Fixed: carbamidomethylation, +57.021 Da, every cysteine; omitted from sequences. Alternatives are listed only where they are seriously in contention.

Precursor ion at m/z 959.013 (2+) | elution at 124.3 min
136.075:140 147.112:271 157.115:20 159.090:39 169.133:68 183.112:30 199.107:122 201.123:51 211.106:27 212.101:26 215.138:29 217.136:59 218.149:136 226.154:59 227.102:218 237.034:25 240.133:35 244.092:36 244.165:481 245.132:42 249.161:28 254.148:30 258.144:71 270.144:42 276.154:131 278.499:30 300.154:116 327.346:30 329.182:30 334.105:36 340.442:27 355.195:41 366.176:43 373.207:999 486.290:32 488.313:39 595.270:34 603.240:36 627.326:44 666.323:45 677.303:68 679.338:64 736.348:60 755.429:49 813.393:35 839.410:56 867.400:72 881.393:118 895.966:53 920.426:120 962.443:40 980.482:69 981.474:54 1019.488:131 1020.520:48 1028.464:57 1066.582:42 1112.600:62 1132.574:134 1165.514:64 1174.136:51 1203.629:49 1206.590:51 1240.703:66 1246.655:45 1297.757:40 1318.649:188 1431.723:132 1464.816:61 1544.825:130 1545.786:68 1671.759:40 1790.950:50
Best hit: SSSSTNLKDVLADLIPEK
Confidence in the match: secure, 99%
Formula: C82H141N21O31
Monoisotopic mass: 1916.0102 Da
Matched intensity: 51%
Taxon: Mytilus edulis
Termini: one end was not made by the enzyme
Order taken from the database: S1-L7
Annotation: 147.112 [y1 +K] | 276.154 [y2 +E] | 373.207 [y3 +P] | 486.290 [y4 +I] | 1112.600 [y10] | 1240.703 [y11 +K] | 677.303 [b7] | 920.426 [b9 +KD] | 1019.488 [b10 +V] | 1132.574 [b11 +L] | 1203.629 [b12 +A] | 1318.649 [b13 +D] | 1431.723 [b14 +L] | 1544.825 [b15 +I] | 258.144 [y2-H2O] | 355.195 [y3-H2O] | 244.092 [b3-H2O] | 199.107 [internal PE-CO] | 227.102 [internal PE] | 300.154 [internal LAD] | 329.182 [internal TNL]

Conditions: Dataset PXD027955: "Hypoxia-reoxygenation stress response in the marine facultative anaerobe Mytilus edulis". Biological source: Mytilus edulis. Conditions of this sample: material: digestive gland mitochondria; extract: phosphoprotein enrichment; treatment: hypoxia-reoxygenation (10 min anoxia, 15 min reoxygenation). The proteins were cleaved with trypsin. Measured on Q Exactive.